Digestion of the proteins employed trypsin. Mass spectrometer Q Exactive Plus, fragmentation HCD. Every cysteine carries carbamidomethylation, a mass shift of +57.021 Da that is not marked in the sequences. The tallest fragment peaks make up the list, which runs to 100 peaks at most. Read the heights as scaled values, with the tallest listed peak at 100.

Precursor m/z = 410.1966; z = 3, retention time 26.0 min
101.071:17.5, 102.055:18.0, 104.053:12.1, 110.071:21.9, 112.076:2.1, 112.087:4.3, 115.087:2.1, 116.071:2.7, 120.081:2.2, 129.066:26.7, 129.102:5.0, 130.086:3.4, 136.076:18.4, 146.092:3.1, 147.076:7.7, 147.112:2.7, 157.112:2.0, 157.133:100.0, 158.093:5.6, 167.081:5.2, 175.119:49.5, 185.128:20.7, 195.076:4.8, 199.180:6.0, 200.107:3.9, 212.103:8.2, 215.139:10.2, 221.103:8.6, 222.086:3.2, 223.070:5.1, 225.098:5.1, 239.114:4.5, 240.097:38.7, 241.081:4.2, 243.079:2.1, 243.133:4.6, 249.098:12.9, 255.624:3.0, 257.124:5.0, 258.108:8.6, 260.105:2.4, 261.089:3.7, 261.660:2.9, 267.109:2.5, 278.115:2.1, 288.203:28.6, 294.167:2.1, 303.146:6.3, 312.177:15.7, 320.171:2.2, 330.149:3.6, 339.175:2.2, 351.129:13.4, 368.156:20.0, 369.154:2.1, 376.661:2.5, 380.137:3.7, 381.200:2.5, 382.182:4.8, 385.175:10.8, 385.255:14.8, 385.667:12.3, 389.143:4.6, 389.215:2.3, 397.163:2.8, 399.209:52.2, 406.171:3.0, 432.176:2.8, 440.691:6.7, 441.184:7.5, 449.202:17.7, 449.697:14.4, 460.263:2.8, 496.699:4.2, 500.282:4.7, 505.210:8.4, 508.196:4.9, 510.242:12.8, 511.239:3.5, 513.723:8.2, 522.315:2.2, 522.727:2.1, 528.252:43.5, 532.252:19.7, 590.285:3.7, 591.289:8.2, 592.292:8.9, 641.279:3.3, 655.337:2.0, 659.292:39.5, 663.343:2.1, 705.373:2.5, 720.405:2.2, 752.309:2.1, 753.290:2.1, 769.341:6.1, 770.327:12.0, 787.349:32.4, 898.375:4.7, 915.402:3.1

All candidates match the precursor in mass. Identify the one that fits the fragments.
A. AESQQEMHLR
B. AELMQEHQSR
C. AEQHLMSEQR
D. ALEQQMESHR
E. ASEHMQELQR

Best fit: D
b and y ions matched to peaks: 2 for A, 2 for B, 1 for C, 11 for D and 1 for E.

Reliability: high, 99%
Peak identities: 101.071: immonium Q, 102.055: immonium E, 104.053: immonium M, 110.071: immonium H, 112.087: immonium R-NH3, 157.133: a2, 158.093: y1-NH3, 175.119: y1, 185.128: b2, 200.107: y3^2, 215.139: int LE-CO, 225.098: int SH, 240.097: int EQ-H2O, 243.079: int ME-H2O, 243.133: int LE, 255.624: y4-H2O^2, 257.124: int QQ, 258.108: int EQ, 260.105: int QM, 261.089: int ME, 294.167: y2-H2O, 312.177: y2, 330.149: y5^2, 381.200: y3-H2O, 382.182: y3-NH3, 385.175: y6-H2O^2, 385.667: y6-NH3^2, 399.209: y3, 449.202: y7-H2O^2, 449.697: y7-NH3^2, 510.242: y4-H2O, 513.723: y8-H2O^2, 522.727: y8^2, 528.252: y4, 641.279: y5-H2O, 659.292: y5, 769.341: y6-H2O, 770.327: y6-NH3, 787.349: y6, 898.375: y7-NH3, 915.402: y7